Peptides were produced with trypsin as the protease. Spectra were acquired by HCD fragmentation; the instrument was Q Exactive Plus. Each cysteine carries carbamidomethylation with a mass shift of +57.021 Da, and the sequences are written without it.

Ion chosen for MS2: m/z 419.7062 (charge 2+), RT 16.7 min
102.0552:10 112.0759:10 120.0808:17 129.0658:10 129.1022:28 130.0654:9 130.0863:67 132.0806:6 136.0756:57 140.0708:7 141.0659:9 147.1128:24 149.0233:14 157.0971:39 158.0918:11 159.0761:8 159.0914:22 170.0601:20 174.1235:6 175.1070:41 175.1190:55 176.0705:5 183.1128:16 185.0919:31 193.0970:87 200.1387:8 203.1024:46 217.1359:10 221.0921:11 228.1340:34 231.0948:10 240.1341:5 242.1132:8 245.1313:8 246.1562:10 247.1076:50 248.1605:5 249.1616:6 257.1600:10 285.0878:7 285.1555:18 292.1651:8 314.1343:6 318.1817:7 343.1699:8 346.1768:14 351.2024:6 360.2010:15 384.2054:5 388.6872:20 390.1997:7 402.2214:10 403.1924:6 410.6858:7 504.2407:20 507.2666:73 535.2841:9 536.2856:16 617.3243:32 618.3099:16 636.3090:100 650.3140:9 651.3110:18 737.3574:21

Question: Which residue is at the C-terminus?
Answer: Arginine, R.

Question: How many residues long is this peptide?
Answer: The peptide has 7 residues.

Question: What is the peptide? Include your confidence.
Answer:
- TTEFNAR 0.99

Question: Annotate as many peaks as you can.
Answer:
102.06,Imm-E
120.08,Imm-F
158.09,y1-NH3
175.11,a2
175.12,y1
185.09,b2-H2O
203.10,b2
246.16,y2
314.13,b3-H2O
343.17,y3-NH3
360.20,y3
507.27,y4
636.31,y5
737.36,y6

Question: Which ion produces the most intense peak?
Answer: What appears at m/z 636.3090 is y5, namely the last 5 residues (EFNAR), charge 1+.

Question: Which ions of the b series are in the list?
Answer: b2.